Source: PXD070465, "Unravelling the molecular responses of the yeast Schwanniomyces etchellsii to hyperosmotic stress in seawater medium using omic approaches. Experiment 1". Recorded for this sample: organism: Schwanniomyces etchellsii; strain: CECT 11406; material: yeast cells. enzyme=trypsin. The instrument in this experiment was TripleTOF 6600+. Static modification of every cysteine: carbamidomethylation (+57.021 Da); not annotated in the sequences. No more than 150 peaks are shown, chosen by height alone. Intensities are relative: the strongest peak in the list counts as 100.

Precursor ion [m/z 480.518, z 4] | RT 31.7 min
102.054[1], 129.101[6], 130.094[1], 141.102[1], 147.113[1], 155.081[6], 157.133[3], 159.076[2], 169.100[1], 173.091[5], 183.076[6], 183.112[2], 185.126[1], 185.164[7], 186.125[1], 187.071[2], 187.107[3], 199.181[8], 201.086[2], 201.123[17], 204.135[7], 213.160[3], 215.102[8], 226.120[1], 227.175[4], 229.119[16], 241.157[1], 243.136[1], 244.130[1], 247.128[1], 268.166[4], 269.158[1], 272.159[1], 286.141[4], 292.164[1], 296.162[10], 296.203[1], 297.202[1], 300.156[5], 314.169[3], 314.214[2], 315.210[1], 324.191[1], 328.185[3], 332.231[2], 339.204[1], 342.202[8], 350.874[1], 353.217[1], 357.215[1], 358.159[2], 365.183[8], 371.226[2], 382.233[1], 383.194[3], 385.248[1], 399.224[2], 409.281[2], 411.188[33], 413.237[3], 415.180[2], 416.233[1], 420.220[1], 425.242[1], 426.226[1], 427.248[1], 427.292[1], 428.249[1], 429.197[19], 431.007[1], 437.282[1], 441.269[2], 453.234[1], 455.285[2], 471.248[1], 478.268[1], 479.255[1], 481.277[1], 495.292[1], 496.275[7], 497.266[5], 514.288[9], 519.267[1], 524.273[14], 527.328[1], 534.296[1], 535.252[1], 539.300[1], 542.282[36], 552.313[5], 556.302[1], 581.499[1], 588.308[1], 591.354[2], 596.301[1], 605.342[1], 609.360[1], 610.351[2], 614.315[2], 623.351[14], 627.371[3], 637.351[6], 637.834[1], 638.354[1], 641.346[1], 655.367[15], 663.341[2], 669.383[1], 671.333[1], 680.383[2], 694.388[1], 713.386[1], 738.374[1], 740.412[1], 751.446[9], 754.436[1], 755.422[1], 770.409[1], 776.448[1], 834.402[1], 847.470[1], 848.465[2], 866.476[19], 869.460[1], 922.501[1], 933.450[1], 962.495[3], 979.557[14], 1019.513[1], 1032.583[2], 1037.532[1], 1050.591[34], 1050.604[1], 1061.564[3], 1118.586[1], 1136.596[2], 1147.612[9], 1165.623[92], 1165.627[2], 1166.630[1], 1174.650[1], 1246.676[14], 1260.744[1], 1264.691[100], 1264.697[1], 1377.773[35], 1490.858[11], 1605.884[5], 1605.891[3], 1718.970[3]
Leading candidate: EALDLIVDAIDKAGYKGK (confidence 0.99)
Mods: none | Share of listed intensity explained: 85% | Cleavages seen: 16 of 17 | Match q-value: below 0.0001
Marked peaks: 1264.691: y12, 1165.623: y11, 542.282: b5, 1377.773: y13, 1050.591: y10, 411.188: b4-H2O, 866.476: y8, 429.197: b4, 201.123: internal-LD-CO, 229.119: internal-LD, 655.367: b6, 1246.676: y12-H2O, 524.273: b5-H2O, 979.557: y9, 623.351: y6, 1490.858: y14, 296.162: b3-H2O, 1147.612: y11-H2O, 751.446: y7, 514.288: a5, 342.202: internal-LDL, 215.102: internal-VD, 199.181: internal-LI-CO, 204.135: y2, 185.164: internal-IV-CO, 637.351: b6-H2O, 183.076: b2-H2O, 129.101: y1-H2O, 552.313: y5, 300.156: internal-ALD, 1605.884: y15, 173.091: a2, 286.141: internal-VDA, 227.175: internal-LI, 627.371: a6, 314.169: b3, 1718.970: y16, 213.160: internal-IV, 187.107: y2-NH3, 328.185: internal-IVD, 413.237: internal-ALDL, 201.086: b2, 159.076: internal-DA-CO, 332.231: y3, 1032.583: y10-H2O, 399.224: internal-IVDA, 415.180: internal-DAID, 680.383: y13-H2O++, 455.285: internal-LDLI, 187.071: internal-DA, 441.269: internal-DLIV, 848.465: y8-H2O, 350.874: y10+++, 186.125: y2-H2O, 244.130: internal-DK, 147.113: y1, 495.292: y4, 478.268: y4-NH3, 428.249: internal-AIDK, 869.460: b8, 754.436: b7, 102.054: a1, 357.215: internal-IDK, 1166.630: y11 13C, 638.354: b6-H2O 13C, 292.164: internal-YK